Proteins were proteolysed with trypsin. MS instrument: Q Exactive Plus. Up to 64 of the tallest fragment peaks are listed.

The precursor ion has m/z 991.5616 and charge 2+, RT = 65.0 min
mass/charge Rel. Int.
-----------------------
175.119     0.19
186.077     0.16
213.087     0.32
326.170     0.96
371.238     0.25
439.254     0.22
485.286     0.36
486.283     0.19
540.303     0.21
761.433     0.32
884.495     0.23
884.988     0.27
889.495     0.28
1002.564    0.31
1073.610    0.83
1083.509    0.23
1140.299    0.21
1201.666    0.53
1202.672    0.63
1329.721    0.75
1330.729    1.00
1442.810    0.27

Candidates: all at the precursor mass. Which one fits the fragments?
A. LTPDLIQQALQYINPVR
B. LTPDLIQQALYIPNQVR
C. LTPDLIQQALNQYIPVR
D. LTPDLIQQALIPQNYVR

Option: A; peptide: LTPDLIQQALQYINPVR.

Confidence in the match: confident
Peak assignments: 175.119 -> y1, 213.087 -> int(PD), 326.170 -> int(PDL), 371.238 -> y3, 439.254 -> int(PDLI), 485.286 -> y4, 540.303 -> b5, 761.433 -> y6, 884.495 -> y15^2, 889.495 -> y7, 1002.564 -> y8, 1073.610 -> y9, 1201.666 -> y10, 1202.672 -> y10+i, 1329.721 -> y11, 1330.729 -> y11+i, 1442.810 -> y12